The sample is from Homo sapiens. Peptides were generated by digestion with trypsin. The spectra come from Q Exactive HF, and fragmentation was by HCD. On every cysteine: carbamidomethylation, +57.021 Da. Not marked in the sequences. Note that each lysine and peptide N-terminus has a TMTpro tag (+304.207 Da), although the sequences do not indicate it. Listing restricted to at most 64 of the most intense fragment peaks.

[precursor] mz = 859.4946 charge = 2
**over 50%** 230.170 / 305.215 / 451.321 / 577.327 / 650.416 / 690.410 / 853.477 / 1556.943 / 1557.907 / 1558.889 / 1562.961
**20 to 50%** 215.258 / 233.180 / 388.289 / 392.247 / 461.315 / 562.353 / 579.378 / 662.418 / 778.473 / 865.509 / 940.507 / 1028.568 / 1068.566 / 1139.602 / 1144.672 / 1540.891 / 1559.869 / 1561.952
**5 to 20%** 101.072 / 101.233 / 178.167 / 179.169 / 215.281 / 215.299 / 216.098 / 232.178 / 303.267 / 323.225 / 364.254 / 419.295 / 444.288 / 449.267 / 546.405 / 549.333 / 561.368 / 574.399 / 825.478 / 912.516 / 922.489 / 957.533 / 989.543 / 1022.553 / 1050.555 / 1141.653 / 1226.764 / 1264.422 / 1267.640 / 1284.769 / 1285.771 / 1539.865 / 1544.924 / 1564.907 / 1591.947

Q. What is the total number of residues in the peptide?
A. The peptide has 10 residues.

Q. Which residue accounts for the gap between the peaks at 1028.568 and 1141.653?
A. A residue mass of 113.084, that of leucine or isoleucine (L/I), matches the observed gap of 113.085.

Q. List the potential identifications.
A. SGQLYSQAQK
Match confidence: high, 99%

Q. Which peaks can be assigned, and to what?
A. 451.321 -> y1, 577.327 -> b3, 690.410 -> b4, 305.215 -> cleaved tag, 853.477 -> b5, 650.416 -> y3, 865.509 -> y5, 392.247 -> b1, 579.378 -> y2, 1028.568 -> y6, 1068.566 -> b7, 1139.602 -> b8, 940.507 -> b6, 778.473 -> y4, 562.353 -> y2-NH3, 662.418 -> a4, 825.478 -> a5, 549.333 -> a3, 1050.555 -> b7-H2O, 912.516 -> a6, 449.267 -> b2, 1141.653 -> y7, 922.489 -> b6-H2O, 216.098 -> SQ internal, 364.254 -> a1, 101.072 -> Q immonium, 561.368 -> y2-H2O

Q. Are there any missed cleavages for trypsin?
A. No, none.

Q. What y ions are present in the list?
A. y1, y2, y3, y4, y5, y6 and y7.

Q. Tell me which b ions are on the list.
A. b1, b2, b3, b4, b5, b6, b7 and b8.

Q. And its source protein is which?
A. BRISC and BRCA1-A complex member 2 (BABAM2, Q9NXR7), residues 336 to 345.